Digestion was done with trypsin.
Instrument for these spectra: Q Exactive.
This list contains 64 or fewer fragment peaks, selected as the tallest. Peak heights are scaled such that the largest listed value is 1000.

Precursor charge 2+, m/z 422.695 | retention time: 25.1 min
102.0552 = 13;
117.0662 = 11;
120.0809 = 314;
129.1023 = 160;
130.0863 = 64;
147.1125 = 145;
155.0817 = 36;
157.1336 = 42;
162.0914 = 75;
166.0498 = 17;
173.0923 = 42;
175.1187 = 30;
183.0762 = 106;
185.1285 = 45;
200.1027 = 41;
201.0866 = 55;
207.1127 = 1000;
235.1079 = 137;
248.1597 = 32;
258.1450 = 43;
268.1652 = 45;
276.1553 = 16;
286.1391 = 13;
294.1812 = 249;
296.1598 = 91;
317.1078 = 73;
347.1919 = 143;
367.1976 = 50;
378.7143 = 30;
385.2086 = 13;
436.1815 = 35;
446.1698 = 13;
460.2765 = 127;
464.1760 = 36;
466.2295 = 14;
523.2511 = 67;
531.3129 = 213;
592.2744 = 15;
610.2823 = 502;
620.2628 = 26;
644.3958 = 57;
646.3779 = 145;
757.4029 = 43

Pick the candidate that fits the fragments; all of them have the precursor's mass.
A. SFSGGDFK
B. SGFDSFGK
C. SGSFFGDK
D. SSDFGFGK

The answer is A.

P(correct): 99%
What each peak is: [(120.08, "imm F"), (129.10, "y1-H2O"), (130.09, "y1-NH3"), (147.11, "y1"), (207.11, "a2"), (235.11, "b2"), (294.18, "y2"), (317.11, "internal SGGD"), (436.18, "b5"), (466.23, "y4"), (523.25, "y5"), (592.27, "y6-H2O"), (610.28, "y6")]